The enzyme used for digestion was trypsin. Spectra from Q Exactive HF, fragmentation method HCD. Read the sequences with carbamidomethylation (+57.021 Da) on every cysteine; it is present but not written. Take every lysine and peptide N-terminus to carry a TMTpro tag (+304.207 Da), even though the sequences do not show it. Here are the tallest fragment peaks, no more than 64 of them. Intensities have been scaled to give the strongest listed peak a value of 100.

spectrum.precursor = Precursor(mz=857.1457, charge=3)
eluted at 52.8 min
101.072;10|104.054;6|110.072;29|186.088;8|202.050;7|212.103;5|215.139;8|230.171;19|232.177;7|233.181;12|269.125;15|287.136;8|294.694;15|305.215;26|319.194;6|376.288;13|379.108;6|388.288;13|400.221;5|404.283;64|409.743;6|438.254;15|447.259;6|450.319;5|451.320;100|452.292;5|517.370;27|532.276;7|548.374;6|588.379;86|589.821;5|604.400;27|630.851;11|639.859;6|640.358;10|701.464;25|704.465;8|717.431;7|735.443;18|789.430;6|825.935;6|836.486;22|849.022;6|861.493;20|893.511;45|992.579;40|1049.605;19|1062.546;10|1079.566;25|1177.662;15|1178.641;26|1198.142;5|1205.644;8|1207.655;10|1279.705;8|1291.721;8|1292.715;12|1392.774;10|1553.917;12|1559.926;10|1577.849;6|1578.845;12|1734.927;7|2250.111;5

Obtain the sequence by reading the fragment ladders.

The neutral mass is 2568.415 Da for the 3+ precursor at m/z 857.1457.

Reading the y ions from the C-terminus, with water plus a proton (19.018) as the start:
y1 451.320: +432.302 = K(+304.21)
y2 588.379: +137.059 = H
y3 701.464: +113.085 = L/I
y4 861.493: +160.029 = C(+57.02)
y ion 1079.566: +218.073 = a gap (could be A + M(+15.99), or M + S, in either order)
y ion 1178.641: +99.075 = V
y ion 1291.721: +113.080 = L/I
y ion 1392.774: +101.053 = T
y ion 1577.849: +185.075 = a gap (could be A + N, or G + Q, in either order)
From the last y ion to the intact peptide (MH+): 991.57 = an open gap

b ladder (N-terminus first), start = proton (1.007):
b1 404.283: +403.276 = V with the terminal +304.21
b2 517.370: +113.087 = L/I
b3 604.400: +87.030 = S
b4 735.443: +131.043 = M
b5 836.486: +101.043 = T
b6 893.511: +57.025 = G
b7 992.579: +99.068 = V
b8 1049.605: +57.026 = G
b9 1177.662: +128.057 = Q

These singly charged ions give only part of the sequence: VLSMTGVGQTLV<218.073>CLHK. Leu and Ile weigh the same, so both are written L.

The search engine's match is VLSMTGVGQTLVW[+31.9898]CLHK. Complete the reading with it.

218.073: W[+31.9898], 218.069 by calculation
Total: 2568.405 Da calculated, 2568.415 Da from the precursor.

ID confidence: fairly high, 90%
Peaks accounted for: 451.320 (y(1)); 588.379 (y(2)); 294.694 (y(2)++); 701.464 (y(3)); 861.493 (y(4)); 1079.566 (y(5)); 1178.641 (y(6)); 589.821 (y(6)++); 1291.721 (y(7)); 1392.774 (y(8)); 1577.849 (y(10)); 789.430 (y(10)++); 404.283 (b(1)); 517.370 (b(2)); 604.400 (b(3)); 735.443 (b(4)); 836.486 (b(5)); 893.511 (b(6)); 992.579 (b(7)); 1049.605 (b(8)); 1177.662 (b(9)); 1062.546 (y(5)-NH3); 717.431 (b(4)-H2O); 376.288 (a(1)); 186.088 (int. GQ); 215.139 (int. TL); 269.125 (int. GQT-H2O); 287.136 (int. GQT); 379.108 (int. W[+31.9898]C); 400.221 (int. GQTL); 532.276 (int. TLVW[+31.9898]); 101.072 (Q immonium); 104.054 (M immonium); 110.072 (H immonium); 305.215 (whole tag); 1578.845 (y(10) iso1)